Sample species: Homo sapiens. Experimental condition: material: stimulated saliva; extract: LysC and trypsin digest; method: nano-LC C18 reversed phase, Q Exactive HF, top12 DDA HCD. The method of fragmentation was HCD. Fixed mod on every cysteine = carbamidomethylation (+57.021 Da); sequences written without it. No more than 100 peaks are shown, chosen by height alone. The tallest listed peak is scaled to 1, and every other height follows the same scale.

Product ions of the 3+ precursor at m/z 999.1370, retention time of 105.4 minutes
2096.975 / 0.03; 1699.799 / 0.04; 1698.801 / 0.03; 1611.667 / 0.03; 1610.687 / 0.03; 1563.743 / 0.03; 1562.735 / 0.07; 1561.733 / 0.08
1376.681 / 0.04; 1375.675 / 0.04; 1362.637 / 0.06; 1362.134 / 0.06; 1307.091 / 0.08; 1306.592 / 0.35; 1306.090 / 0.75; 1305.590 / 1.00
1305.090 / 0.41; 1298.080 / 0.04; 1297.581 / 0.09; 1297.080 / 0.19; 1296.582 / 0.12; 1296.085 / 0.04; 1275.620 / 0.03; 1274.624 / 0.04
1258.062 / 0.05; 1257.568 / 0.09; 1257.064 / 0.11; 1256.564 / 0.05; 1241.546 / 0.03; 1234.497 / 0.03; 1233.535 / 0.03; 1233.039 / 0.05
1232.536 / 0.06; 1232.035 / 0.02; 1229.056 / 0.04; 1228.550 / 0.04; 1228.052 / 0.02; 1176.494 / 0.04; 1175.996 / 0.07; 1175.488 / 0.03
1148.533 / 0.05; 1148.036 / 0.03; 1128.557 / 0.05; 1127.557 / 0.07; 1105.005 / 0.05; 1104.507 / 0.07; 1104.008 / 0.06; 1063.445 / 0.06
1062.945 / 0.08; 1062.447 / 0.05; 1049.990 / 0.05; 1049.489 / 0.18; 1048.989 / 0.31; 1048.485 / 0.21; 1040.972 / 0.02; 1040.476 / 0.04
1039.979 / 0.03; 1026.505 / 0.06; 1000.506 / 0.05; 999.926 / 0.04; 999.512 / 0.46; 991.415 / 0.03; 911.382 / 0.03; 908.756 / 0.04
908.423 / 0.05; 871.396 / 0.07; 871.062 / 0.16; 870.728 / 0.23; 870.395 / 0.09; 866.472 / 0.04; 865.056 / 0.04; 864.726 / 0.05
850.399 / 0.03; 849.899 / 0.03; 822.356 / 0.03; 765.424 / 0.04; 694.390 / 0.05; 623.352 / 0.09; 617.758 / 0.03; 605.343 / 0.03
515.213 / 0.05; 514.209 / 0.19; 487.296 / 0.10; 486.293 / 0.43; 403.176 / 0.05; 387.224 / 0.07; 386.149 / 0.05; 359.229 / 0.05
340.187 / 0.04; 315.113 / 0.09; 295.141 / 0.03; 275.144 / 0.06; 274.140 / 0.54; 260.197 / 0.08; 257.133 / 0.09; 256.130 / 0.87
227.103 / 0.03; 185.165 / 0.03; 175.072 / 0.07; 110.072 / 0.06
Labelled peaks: 110.072 -> immonium H; 175.072 -> b2; 227.103 -> PE internal; 256.130 -> b3-18; 257.133 -> b3-18 13C; 260.197 -> y2; 274.140 -> b3; 275.144 -> b3 13C; 315.113 -> PGC internal; 340.187 -> PEL internal; 359.229 -> a4; 386.149 -> PGCA internal; 387.224 -> b4; 486.293 -> y4; 487.296 -> y4 13C; 514.209 -> PGCAQ internal; 515.213 -> PGCAQ internal 13C; 605.343 -> y5-18; 623.352 -> y5; 694.390 -> y6; 765.424 -> y7; 849.899 -> y15^2+; 850.399 -> y15^2+ 13C; 866.472 -> y8; 1026.505 -> y9; 1039.979 -> y18-17^2+; 1040.476 -> y18-17^2+ 13C; 1040.972 -> y18-17^2+ 13C2; 1048.485 -> y18^2+; 1048.989 -> y18^2+ 13C; 1049.489 -> y18^2+ 13C2; 1049.990 -> y18^2+ 13C3; 1104.008 -> y19-17^2+; 1104.507 -> y19-17^2+ 13C; 1105.005 -> y19-17^2+ 13C2; 1127.557 -> y10; 1128.557 -> y10 13C; 1148.036 -> y20^2+; 1148.533 -> y20^2+ 13C; 1228.052 -> y21^2+; 1228.550 -> y21^2+ 13C; 1229.056 -> y21^2+ 13C2; 1256.564 -> y22^2+; 1257.064 -> y22^2+ 13C; 1257.568 -> y22^2+ 13C2; 1258.062 -> y22^2+ 13C3; 1274.624 -> y11; 1275.620 -> y11 13C; 1296.085 -> y23-18^2+; 1296.582 -> y23-17^2+; 1297.080 -> y23-17^2+ 13C; 1297.581 -> y23-17^2+ 13C2; 1298.080 -> y23-17^2+ 13C3; 1305.090 -> y23^2+; 1305.590 -> y23^2+ 13C; 1306.090 -> y23^2+ 13C2; 1306.592 -> y23^2+ 13C3; 1375.675 -> y12; 1376.681 -> y12 13C; 1561.733 -> y14; 1562.735 -> y14 13C; 1563.743 -> y14 13C2; 1698.801 -> y15; 1699.799 -> y15 13C
Suggested sequence: SSVLPGCAQPWNHGETFTCTAAHPELK
Probability correct: 99%
Could also be: none found
Chemical formula: C130H195N37O41S2; Neutral mass: 2994.389 Da; Order taken from the database: A8-Q9, P10-N12, G14-E15, P24-E25, L26-K27